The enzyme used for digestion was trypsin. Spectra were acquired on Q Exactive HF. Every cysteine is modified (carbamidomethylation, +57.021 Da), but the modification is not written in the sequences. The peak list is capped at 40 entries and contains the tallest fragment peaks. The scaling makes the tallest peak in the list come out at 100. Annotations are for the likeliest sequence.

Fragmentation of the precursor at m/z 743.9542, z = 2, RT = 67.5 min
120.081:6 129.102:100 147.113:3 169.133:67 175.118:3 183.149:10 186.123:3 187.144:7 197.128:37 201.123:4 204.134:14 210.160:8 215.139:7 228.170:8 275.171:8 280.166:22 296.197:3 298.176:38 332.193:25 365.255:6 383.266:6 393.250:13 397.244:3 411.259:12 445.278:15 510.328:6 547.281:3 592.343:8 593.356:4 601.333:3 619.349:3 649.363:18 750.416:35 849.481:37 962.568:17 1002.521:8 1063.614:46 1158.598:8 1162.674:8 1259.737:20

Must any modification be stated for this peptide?
Nope.

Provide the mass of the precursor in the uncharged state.
1485.894 Da, which is the difference m/z − 1.00728 multiplied by 2.

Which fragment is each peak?
147.113 -> y1, 204.134 -> y2, 275.171 -> y3, 332.193 -> y4, 445.278 -> y5, 592.343 -> y6, 649.363 -> y7, 750.416 -> y8, 849.481 -> y9, 962.568 -> y10, 1063.614 -> y11, 1162.674 -> y12, 1259.737 -> y13, 228.170 -> b2, 129.102 -> y1-H2O, 186.123 -> y2-H2O, 210.160 -> b2-H2O, 411.259 -> b8-NH3^2, 169.133 -> VP-CO internal, 187.144 -> TI-CO internal, 197.128 -> VP internal, 201.123 -> VT internal, 215.139 -> TI internal, 280.166 -> PVT-H2O internal, 296.197 -> VPV internal, 298.176 -> PVT internal, 397.244 -> VPVT internal, 510.328 -> PVTIV internal, 120.081 -> F immonium

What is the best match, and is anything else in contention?
1. KVPVTIVTGFLGAGK (0.99)

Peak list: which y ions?
y1, y2, y3, y4, y5, y6, y7, y8, y9, y10, y11, y12 and y13.